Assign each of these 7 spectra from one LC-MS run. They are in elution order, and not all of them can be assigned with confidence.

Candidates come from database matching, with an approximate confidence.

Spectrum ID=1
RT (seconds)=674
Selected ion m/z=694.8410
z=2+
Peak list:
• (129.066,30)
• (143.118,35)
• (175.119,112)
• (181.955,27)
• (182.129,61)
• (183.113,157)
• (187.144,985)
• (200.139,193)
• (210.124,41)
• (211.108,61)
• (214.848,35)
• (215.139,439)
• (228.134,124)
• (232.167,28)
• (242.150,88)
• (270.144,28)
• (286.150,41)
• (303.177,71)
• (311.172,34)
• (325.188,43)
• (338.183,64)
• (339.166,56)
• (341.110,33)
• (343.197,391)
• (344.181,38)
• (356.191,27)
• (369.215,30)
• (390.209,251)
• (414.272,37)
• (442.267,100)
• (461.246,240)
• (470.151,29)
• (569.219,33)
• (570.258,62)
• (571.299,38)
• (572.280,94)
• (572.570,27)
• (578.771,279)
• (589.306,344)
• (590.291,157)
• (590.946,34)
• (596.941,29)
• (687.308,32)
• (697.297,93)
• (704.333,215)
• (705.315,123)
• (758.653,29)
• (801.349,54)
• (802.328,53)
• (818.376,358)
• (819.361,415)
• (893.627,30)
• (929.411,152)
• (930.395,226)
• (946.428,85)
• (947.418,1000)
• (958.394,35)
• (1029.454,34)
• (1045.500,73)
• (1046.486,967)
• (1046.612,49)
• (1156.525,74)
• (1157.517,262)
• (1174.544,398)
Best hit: TLQVQN[Deamidated]DQASQR
Conf.: more likely than not
Other candidates: TLQVQ[Deamidated]NDQASQR - less likely; TLQVQNDQ[Deamidated]ASQR - less likely
Fragment annotation (best match): 175.12 = y1 | 187.14 = a2 | 200.14 = QV-CO internal | 215.14 = b2 | 228.13 = QV internal | 242.15 = LQ internal | 286.15 = y2-NH3 | 303.18 = y2 | 325.19 = b3-H2O | 343.20 = b3 | 356.19 = QVQ internal | 390.21 = y3 | 414.27 = a4 | 442.27 = b4 | 461.25 = y4 | 571.30 = y5-H2O | 572.28 = y5-NH3 | 578.77 = y10-H2O++ | 589.31 = y5 | 687.31 = y6-NH3 | 704.33 = y6 | 801.35 = y7-H2O | 802.33 = y7-NH3 | 819.36 = y7 | 929.41 = y8-H2O | 930.40 = y8-NH3 | 947.42 = y8 | 1029.45 = y9-NH3 | 1046.49 = y9 | 1156.53 = y10-H2O | 1157.52 = y10-NH3 | 1174.54 = y10

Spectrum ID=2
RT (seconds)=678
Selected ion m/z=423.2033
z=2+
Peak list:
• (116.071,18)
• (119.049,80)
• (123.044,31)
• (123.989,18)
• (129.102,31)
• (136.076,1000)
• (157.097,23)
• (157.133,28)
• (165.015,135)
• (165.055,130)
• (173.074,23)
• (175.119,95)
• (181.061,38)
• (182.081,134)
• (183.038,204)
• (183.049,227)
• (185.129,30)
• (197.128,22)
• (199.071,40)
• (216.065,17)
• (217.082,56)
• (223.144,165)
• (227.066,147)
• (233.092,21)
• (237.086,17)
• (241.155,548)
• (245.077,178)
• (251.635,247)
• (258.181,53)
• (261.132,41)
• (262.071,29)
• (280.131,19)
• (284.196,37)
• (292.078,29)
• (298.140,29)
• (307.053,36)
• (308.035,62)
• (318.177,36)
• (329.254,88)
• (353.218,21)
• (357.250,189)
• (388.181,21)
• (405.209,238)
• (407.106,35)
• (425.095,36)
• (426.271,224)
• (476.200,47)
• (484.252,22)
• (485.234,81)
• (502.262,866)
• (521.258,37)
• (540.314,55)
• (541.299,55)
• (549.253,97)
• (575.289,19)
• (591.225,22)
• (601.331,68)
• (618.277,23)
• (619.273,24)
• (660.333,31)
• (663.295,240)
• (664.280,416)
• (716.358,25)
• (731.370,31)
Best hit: EDVPSE[Methyl]R
Conf.: highly likely
Elemental formula: C34H56N10O15
Precursor mass error: -0.7 ppm
Residues the ladder does not order: none
Fragment annotation: 175.12 = y1 | 217.08 = a2 | 227.07 = b2-H2O | 245.08 = b2 | 251.64 = y4++ | 318.18 = y2 | 388.18 = y3-NH3 | 405.21 = y3 | 484.25 = y4-H2O | 485.23 = y4-NH3 | 502.26 = y4 | 601.33 = y5 | 716.36 = y6

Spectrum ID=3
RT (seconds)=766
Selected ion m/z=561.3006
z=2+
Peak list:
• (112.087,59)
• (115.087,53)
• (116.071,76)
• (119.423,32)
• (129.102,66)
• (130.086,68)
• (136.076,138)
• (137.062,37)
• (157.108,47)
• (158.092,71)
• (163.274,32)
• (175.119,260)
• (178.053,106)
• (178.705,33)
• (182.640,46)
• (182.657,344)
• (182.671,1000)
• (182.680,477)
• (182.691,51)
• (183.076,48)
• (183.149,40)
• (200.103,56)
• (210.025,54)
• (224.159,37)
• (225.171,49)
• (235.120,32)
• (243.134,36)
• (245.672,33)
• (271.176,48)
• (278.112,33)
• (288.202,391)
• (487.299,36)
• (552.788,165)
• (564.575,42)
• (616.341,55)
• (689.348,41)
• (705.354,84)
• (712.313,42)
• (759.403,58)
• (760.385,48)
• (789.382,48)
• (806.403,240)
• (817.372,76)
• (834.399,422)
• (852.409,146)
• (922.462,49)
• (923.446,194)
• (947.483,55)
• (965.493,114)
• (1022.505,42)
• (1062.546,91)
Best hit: RLYE[Methyl]EEIR
Conf.: about even
Other candidates: RLYEE[Methyl]EIR - about even
Fragment annotation (best match): 112.09 = immonium R-NH3 | 136.08 = immonium Y | 157.11 = y1-H2O | 158.09 = y1-NH3 | 175.12 = y1 | 271.18 = y2-NH3 | 288.20 = y2 | 552.79 = parent-NH3++ | 689.35 = y5 | 705.35 = b5 | 806.40 = a6 | 817.37 = b6-NH3 | 834.40 = b6 | 852.41 = y6 | 947.48 = b7 | 965.49 = y7

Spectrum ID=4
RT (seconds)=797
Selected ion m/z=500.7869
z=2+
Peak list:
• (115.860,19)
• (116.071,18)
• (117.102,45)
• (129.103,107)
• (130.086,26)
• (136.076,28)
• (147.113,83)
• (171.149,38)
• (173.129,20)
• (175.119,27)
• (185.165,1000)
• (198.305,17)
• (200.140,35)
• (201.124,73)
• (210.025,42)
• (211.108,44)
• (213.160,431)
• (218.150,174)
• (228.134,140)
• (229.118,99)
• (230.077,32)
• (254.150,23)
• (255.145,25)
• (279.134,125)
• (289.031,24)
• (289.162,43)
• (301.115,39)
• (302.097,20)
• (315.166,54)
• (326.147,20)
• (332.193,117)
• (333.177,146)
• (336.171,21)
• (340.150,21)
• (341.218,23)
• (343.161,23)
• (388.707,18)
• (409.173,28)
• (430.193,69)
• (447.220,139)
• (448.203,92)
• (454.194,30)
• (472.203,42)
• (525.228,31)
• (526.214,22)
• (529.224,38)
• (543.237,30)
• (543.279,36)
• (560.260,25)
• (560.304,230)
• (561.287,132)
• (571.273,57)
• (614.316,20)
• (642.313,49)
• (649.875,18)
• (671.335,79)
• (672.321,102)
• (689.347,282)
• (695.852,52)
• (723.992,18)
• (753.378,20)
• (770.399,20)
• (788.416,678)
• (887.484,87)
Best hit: LVVQIDN[Deamidated]AK
Conf.: about even
Other candidates: LVVEIDNAK - less likely; LVVQ[Deamidated]IDNAK - less likely
Fragment annotation (best match): 129.10 = y1-H2O | 130.09 = y1-NH3 | 147.11 = y1 | 185.17 = a2 | 200.14 = y2-H2O | 201.12 = y2-NH3 | 213.16 = b2 | 218.15 = y2 | 228.13 = VQ internal | 229.12 = ID internal | 302.10 = DN[Deamidated]A internal | 315.17 = y3-H2O | 333.18 = y3 | 336.17 = y6-H2O++ | 341.22 = VQI internal | 430.19 = y4-H2O | 448.20 = y4 | 472.20 = QIDN[Deamidated] internal | 543.28 = y5-H2O | 561.29 = y5 | 671.34 = y6-H2O | 672.32 = y6-NH3 | 689.35 = y6 | 770.40 = y7-H2O | 788.42 = y7 | 887.48 = y8

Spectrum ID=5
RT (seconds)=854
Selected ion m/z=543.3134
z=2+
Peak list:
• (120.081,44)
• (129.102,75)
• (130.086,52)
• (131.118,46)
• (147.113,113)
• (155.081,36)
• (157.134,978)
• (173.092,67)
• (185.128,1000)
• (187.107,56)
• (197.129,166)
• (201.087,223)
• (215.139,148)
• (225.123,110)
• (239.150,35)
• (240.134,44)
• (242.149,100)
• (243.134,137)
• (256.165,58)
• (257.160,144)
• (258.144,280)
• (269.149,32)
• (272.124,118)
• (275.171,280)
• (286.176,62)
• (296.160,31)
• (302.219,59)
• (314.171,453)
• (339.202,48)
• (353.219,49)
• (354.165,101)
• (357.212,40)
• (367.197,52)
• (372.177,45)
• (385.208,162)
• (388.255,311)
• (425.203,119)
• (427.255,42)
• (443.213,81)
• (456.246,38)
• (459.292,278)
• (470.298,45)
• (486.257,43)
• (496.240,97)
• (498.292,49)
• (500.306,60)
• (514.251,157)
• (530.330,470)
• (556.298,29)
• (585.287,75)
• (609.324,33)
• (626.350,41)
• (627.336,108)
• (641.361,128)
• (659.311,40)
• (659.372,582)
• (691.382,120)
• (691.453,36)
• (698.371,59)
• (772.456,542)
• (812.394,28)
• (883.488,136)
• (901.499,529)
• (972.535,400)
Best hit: unidentified

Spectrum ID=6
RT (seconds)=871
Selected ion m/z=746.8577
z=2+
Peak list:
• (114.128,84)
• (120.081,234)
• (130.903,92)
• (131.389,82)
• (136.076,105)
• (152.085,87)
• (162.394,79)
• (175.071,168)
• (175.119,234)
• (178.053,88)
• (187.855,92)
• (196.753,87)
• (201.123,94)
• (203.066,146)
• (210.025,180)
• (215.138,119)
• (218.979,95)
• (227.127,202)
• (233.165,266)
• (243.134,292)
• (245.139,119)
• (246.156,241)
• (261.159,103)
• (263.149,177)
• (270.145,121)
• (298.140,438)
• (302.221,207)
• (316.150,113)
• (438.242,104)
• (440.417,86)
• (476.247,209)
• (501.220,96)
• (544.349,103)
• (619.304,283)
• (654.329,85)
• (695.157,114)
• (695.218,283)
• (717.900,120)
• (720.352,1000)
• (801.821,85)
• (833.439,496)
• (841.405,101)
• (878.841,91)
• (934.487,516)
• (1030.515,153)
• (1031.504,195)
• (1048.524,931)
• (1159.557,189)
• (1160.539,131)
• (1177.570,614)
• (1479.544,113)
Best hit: DSLENTLTE[Methyl]SE[Methyl]AR
Conf.: highly likely
Elemental formula: C60H101N17O27
Precursor mass error: -3.0 ppm
Residues the ladder does not order: D1-S2, S10-E11
Fragment annotation: 175.07 = a2 | 175.12 = y1 | 201.12 = SL internal | 203.07 = b2 | 215.14 = TL internal | 243.13 = LE internal | 246.16 = y2 | 298.14 = b3-H2O | 316.15 = b3 | 476.25 = y4 | 619.30 = y5 | 720.35 = y6 | 833.44 = y7 | 934.49 = y8 | 1030.52 = y9-H2O | 1031.50 = y9-NH3 | 1048.52 = y9 | 1159.56 = y10-H2O | 1160.54 = y10-NH3 | 1177.57 = y10

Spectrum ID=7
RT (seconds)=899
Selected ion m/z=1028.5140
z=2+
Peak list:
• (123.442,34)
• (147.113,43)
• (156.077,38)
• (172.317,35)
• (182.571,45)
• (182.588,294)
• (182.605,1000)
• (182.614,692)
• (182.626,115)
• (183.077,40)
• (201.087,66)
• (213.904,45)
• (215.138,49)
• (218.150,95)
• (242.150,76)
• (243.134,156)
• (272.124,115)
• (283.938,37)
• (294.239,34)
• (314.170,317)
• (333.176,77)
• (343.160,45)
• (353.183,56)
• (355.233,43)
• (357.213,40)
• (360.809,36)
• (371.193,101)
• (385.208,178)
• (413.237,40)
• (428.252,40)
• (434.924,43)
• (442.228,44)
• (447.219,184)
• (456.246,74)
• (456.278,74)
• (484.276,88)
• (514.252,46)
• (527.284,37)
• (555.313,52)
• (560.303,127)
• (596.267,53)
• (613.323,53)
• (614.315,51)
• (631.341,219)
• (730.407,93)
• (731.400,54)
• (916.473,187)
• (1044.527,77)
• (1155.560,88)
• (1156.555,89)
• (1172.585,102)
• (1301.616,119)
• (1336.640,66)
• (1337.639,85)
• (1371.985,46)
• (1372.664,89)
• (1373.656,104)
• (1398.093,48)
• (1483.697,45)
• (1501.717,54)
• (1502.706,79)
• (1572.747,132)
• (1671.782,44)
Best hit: unknown

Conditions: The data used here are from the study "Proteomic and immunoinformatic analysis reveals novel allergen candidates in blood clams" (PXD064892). Proteomic and immunoinformatic screening of two blood clam species (Anadara broughtonii and Tegillarca granosa) for novel allergen candidates. Clam proteins were separated on 2D gels, IgE-reactive spots detected with sera from shrimp-sensitized individuals were excised and identified by LC-MS/MS, and whole extracts were profiled in solution. Digestion: trypsin. Run on Orbitrap Exploris 240.